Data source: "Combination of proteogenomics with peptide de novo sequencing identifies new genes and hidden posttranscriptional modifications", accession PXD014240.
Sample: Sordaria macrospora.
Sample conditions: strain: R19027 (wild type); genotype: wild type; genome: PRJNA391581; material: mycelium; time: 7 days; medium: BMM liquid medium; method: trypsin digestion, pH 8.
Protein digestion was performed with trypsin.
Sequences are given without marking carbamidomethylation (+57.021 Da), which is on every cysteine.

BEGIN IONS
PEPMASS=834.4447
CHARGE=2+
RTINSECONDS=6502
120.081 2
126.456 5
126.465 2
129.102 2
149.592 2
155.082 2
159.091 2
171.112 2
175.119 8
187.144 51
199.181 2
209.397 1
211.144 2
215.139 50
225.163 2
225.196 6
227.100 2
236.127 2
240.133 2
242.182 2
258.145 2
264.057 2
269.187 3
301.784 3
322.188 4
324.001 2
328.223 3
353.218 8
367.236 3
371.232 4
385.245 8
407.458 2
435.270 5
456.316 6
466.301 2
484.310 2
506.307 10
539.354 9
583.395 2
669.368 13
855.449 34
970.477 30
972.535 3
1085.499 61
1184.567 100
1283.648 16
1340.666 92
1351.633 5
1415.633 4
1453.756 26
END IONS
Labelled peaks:
ion	m/z
y9	1184.567
y11	1340.666
y8	1085.499
a2	187.144
b2	215.139
y6	855.449
y7	970.477
y12	1453.756
y10	1283.648
y5	669.368
y4	506.307
b4	385.245
y1	175.119
a5	456.316
y3	435.270
y2	322.188
b3	328.223
b4-H2O	367.236
b5-H2O	466.301
internal-IG	171.112
b5	484.310
immonium F	120.081
immonium W	159.091
Peptide matches:
1) TLIGVVDDWYALFR, probability 99%
Formula: C80H118N18O21; Mass error: +1.8 ppm; Intensity explained: 87%; Bonds covered: 12 of 13; Observed mass: 1666.875 Da